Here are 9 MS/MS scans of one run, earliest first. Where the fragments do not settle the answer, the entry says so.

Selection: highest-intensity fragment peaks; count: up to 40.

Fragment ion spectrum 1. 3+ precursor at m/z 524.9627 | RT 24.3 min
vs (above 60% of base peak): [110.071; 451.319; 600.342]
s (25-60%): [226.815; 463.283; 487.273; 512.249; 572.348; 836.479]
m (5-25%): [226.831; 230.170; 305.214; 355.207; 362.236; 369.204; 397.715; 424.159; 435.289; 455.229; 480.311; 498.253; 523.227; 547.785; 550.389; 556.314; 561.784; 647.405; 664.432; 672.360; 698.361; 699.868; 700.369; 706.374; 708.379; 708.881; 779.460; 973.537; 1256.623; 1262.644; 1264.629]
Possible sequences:
- [TMTpro]-GTHHGDNVK[TMTpro] (near certain, 99%)
Elemental formula: C55[13C]14H111N17[15N]4O20 | Intensity explained: 71% | Protein match: Chaperone protein DnaJ (dnaJ, Q6MNG0) | Order not shown by the fragments: none
Labelled peaks:
mz,ion
451.319,y1
550.389,y2
664.432,y3
779.460,y4
836.479,y5
973.537,y6
487.273,y6++
362.236,b1
463.283,b2
600.342,b3
369.204,b4++
397.715,b5++
455.229,b6++
512.249,b7++
561.784,b8++
647.405,y3-NH3
435.289,a2
572.348,a3
424.159,int(HGDN)
110.071,imm H
305.214,cleaved tag

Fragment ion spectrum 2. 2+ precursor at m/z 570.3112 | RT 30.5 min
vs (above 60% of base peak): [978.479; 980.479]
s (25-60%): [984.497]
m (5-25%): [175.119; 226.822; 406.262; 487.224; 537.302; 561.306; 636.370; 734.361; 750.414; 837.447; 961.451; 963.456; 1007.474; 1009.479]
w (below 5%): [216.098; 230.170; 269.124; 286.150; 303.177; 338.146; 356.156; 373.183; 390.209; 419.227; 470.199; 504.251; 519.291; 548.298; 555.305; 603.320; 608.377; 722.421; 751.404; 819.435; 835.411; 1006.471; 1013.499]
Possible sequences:
- [TMTpro]-TMVNSQR (near certain, 99%)
Elemental formula: C40[13C]7H83N13[15N]2O15S | Intensity explained: 32% | Order not shown by the fragments: none
Labelled peaks:
mz,ion
175.119,y1
303.177,y2
390.209,y3
504.251,y4
603.320,y5
734.361,y6
406.262,b1
537.302,b2
636.370,b3
750.414,b4
837.447,b5
286.150,y2-NH3
373.183,y3-NH3
487.224,y4-NH3
519.291,b2-H2O
819.435,b5-H2O
608.377,a3
722.421,a4
561.306,parent-H2O++

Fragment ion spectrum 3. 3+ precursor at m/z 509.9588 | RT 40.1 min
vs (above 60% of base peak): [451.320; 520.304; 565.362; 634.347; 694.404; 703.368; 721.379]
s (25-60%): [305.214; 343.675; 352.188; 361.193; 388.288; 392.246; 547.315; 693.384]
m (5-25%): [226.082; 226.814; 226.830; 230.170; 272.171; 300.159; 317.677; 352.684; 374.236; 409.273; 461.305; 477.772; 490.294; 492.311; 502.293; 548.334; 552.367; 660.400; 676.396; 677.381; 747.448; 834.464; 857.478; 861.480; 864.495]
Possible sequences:
- [TMTpro]-SQNSLENK[TMTpro] (near certain, 99%)
Elemental formula: C52[13C]14H112N14[15N]4O22 | Intensity explained: 65% | Protein match: PilZ domain-containing protein (Bd0760, Q6MPT1) | Order not shown by the fragments: none
Labelled peaks:
mz,ion
451.320,y1
565.362,y2
694.404,y3
392.246,b1
520.304,b2
634.347,b3
721.379,b4
834.464,b5
548.334,y2-NH3
676.396,y3-H2O
677.381,y3-NH3
502.293,b2-H2O
703.368,b4-H2O
492.311,a2
693.384,a4
305.214,cleaved tag

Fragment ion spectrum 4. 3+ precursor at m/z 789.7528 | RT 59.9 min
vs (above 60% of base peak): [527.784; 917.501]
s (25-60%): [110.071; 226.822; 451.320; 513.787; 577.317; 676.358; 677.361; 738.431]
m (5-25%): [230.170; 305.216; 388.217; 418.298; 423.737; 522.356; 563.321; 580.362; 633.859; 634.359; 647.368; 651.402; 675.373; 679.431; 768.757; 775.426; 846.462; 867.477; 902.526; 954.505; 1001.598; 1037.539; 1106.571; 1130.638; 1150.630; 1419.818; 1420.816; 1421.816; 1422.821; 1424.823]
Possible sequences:
- [TMTpro]-INDGAAAHVLM[Oxidation]SESEAK[TMTpro] (near certain, 99%)
Elemental formula: C88[13C]14H169N23[15N]4O34S | Intensity explained: 58% | Protein match: Probable acetyl-CoA acetyltransferase (Bd2095, Q6MLB9) | Order not shown by the fragments: N2-D3, G4-A5
Labelled peaks:
mz,ion
451.320,y1
522.356,y2
651.402,y3
738.431,y4
867.477,y5
954.505,y6
418.298,b1
647.368,b3
775.426,b5
846.462,b6
917.501,b7
527.784,b8++
577.317,b9++
633.859,b10++
1150.630,y8-CH4SO
1037.539,b8-NH3
110.071,imm H
305.216,cleaved tag
634.359,b10++ isotope

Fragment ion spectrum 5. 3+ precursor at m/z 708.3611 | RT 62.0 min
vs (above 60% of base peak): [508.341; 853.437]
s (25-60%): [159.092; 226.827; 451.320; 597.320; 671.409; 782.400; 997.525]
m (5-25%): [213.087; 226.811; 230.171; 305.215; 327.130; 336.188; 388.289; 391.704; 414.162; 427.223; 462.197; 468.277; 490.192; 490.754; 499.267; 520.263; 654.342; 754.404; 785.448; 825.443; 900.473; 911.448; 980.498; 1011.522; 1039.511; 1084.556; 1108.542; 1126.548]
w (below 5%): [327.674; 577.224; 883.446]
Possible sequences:
- [TMTpro]-YEGQAWSPDNYGK[TMTpro] (near certain, 99%)
Elemental formula: C84[13C]14H141N19[15N]4O29 | Intensity explained: 85% | Protein match: Penicillin-binding protein 1B (mrcB, Q6MI27) | Order not shown by the fragments: none
Labelled peaks:
mz,ion
451.320,y1
508.341,y2
671.409,y3
785.448,y4
900.473,y5
997.525,y6
499.267,y6++
1084.556,y7
468.277,b1
597.320,b2
654.342,b3
782.400,b4
853.437,b5
1039.511,b6
1126.548,b7
883.446,y5-NH3
980.498,y6-NH3
490.754,y6-NH3++
1108.542,b7-H2O
754.404,a4
825.443,a5
1011.522,a6
213.087,int(PD)
327.130,int(PDN)
414.162,int(SPDN)
490.192,int(PDNY)
159.092,imm W
305.215,cleaved tag

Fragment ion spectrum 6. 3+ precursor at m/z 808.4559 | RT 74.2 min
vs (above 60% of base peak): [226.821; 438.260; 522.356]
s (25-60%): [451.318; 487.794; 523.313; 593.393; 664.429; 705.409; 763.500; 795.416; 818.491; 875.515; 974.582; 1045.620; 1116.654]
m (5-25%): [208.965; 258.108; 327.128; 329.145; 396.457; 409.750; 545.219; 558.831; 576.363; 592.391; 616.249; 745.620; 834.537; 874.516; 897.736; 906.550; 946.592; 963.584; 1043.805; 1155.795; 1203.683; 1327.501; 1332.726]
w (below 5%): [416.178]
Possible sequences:
- [TMTpro]-GTIEIGVAASEQEAVAAAK[TMTpro] (toss-up, 60%)
- [TMTpro]-GTIELGVAASEQEAVAAAK[TMTpro] (long shot, 35%)
Labelled peaks (best match):
mz,ion
451.318,y1
522.356,y2
593.393,y3
664.429,y4
763.500,y5
834.537,y6
963.584,y7
576.363,b3
705.409,b4
818.491,b5
875.515,b6
974.582,b7
1045.620,b8
1116.654,b9
1203.683,b10
1332.726,b11
946.592,a7
258.108,int(EQ)
329.145,int(QEA)
416.178,int(ASEQ)

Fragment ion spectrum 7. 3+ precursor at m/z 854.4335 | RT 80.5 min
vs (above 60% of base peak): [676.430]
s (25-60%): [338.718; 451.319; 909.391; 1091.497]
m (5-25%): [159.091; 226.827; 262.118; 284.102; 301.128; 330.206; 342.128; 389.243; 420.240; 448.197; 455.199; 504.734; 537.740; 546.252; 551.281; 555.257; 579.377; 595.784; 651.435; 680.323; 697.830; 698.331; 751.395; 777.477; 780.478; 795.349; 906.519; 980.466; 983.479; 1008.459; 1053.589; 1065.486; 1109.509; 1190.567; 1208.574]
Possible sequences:
- [TMTpro]-DMEDNVTVWNFETPQK[TMTpro] (near certain, 99%)
Elemental formula: C101[13C]14H175N23[15N]4O36S | Intensity explained: 77% | Protein match: Uncharacterized protein (Bd0498, Q6MQH0) | Order not shown by the fragments: W9-N10
Labelled peaks:
mz,ion
451.319,y1
579.377,y2
676.430,y3
338.718,y3++
777.477,y4
389.243,y4++
906.519,y5
1053.589,y6
420.240,b1
551.281,b2
680.323,b3
795.349,b4
909.391,b5
1008.459,b6
1109.509,b7
1208.574,b8
330.206,y3-NH3++
1091.497,b7-H2O
1190.567,b8-H2O
980.466,a6
262.118,int(NF)
301.128,int(WN)
448.197,int(WNF)
159.091,imm W
Another precursor seems to contribute: [TMTpro]-FSPDMTPEDPIVM[Oxidation]ESIK[TMTpro] (3+, m/z 854.11): y3 651.435, b4 751.395, y4 780.478, b6 983.479

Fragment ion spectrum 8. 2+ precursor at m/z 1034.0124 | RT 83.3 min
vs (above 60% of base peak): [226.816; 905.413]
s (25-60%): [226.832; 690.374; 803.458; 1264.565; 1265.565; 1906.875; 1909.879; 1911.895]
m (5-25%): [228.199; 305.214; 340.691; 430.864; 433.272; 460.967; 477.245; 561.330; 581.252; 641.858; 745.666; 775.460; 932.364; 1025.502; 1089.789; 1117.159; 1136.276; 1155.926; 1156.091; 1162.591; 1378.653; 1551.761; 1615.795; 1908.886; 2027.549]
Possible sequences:
- [TMTpro]-QQELPFDGEFFYSR (very likely, 90%)
Elemental formula: C90[13C]7H136N20[15N]2O28 | Intensity explained: 41% | Protein match: Alpha/beta hydrolase (Bd0393, Q6MQR7) | Order not shown by the fragments: P5-D7, G8-R14
Labelled peaks:
mz,ion
905.413,y7
1264.565,y10
433.272,b1
561.330,b2
690.374,b3
803.458,b4
1162.591,b7
775.460,a4
1025.502,parent-NH3++
305.214,cleaved tag
1265.565,y10 isotope

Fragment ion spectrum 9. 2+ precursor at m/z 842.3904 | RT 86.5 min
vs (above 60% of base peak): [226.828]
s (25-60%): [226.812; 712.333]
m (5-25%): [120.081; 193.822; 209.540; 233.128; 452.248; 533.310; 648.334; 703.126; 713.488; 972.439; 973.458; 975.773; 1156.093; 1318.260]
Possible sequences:
- [TMTpro]-M[Oxidation]MEPYFAVDNF (very likely, 85%)
- [TMTpro]-MM[Oxidation]EPYFAVDNF (long shot, 5%)
Elemental formula: C71[13C]7H111N13[15N]2O22S2 | Intensity explained: 25% | Protein match: Putative lysophosphatidic acid acyltransferase (Bd1844, Q6MM04) | Order not shown by the fragments: M2-E3, P4-Y5, F6-F11
Labelled peaks (best match):
mz,ion
452.248,b1
712.333,b3
972.439,b5
648.334,b3-CH4SO
120.081,imm F

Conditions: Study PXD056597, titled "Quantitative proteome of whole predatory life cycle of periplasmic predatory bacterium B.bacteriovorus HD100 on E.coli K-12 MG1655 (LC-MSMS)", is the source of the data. The sample under study is from Bdellovibrio bacteriovorus HD100. Sample conditions: strain: HD100 and K-12 MG1655; material: cell pellet; genotype: wild type; medium: Ca/HEPES buffer. Proteins were digested with trypsin. Measured on Orbitrap Fusion Lumos.